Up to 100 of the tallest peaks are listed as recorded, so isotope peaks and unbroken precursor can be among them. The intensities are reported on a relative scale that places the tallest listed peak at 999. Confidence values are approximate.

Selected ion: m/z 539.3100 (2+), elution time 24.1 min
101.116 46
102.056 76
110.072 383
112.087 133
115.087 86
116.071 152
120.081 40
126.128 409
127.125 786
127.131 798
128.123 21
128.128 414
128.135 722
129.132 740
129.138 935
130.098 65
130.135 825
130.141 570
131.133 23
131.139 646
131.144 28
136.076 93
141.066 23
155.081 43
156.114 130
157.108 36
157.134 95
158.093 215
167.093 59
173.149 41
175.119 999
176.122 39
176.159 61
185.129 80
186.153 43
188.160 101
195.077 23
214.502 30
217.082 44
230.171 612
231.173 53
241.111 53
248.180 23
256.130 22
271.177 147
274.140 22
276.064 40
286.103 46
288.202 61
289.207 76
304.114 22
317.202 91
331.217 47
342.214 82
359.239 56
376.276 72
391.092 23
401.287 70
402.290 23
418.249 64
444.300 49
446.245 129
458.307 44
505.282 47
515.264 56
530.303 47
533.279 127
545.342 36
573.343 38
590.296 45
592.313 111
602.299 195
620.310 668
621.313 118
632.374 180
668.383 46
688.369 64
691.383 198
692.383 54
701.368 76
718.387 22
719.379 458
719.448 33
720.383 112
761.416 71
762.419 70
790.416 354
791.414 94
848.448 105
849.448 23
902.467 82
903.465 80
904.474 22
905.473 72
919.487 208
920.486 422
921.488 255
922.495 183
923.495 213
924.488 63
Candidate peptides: {"[TMT6plex]-SESSVALR": 0.99}
Elemental formula: C42[13C]4H81N12[15N]O16
Calculated monoisotopic mass: 1076.6029 Da
Intensity explained: 78%
Backbone bonds with an ion: 7 of 7
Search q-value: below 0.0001
Species: Mus musculus
Measured neutral mass: 1076.605 Da
Order taken from the database: none
Peak identities:
* 175.12 = y1
* 129.14 = reporter ion
* 130.14 = reporter ion
* 127.13 = reporter ion
* 127.13 = reporter ion
* 129.13 = reporter ion
* 128.14 = reporter ion
* 620.31 = b4
* 131.14 = reporter ion
* 230.17 = intact tag
* 130.14 = reporter ion
* 719.38 = b5
* 128.13 = reporter ion
* 126.13 = reporter ion
* 790.42 = b6
* 158.09 = y1-NH3
* 691.38 = a5
* 602.30 = b4-H2O
* 632.37 = y6
* 271.18 = y2-NH3
* 112.09 = Imm-R-NH3
* 446.25 = b2
* 533.28 = b3
* 621.31 = b4 isotope
* 720.38 = b5 isotope
* 592.31 = a4
* 157.13 = internal-AL-CO
* 791.41 = b6 isotope
* 317.20 = b1
* 342.21 = y3-NH3
* 185.13 = internal-AL
* 102.06 = Imm-E
* 289.21 = a1
* 701.37 = b5-H2O
* 761.42 = y7
* 762.42 = a6
* 418.25 = a2
* 288.20 = y2
* 359.24 = y3
* 515.26 = b3-H2O
* 692.38 = a5 isotope
* 231.17 = intact tag isotope
* 505.28 = a3
* 530.30 = p-H2O++
* 286.10 = internal-ESS-H2O
* 217.08 = internal-ES
* 458.31 = y4
* 176.12 = y1 isotope
* 157.11 = y1-H2O
* 545.34 = y5
* 131.14 = reporter ion
* 131.13 = reporter ion
* 304.11 = internal-ESS
* 256.13 = internal-SSV-H2O
* 274.14 = internal-SSV
* 128.12 = reporter ion

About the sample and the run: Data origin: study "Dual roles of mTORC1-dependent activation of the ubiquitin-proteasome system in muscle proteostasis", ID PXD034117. This one is from Mus musculus. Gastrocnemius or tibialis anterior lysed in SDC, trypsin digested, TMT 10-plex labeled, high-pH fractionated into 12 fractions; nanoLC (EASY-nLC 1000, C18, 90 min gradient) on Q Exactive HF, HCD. Experimental condition: material: skeletal muscle. The digest was prepared with trypsin. Acquired on Q Exactive HF.